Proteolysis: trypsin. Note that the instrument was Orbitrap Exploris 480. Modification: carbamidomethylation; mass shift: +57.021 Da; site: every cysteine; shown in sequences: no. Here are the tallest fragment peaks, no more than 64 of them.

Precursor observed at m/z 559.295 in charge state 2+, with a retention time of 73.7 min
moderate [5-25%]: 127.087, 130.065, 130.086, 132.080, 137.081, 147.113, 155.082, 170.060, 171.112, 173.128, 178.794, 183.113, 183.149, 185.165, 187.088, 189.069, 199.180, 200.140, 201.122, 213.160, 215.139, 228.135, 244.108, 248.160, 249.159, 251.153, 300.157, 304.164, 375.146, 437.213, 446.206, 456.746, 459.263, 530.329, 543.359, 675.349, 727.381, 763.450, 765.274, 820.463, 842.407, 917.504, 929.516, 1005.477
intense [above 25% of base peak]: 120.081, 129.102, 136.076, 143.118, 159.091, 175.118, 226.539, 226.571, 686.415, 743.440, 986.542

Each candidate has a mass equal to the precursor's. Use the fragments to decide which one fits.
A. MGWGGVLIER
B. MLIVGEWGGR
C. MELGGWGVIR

A, that is, MGWGGVLIER.

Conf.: 0.99
Matched peaks: y_1 (175.118) | y_2 (304.164) | y_4 (530.329) | y_6 (686.415) | y_7 (743.440) | y_8 (929.516) | y_9 (986.542) | b_2 (189.069) | b_3 (375.146) | y_8-NH3++ (456.746) | immonium W (159.091)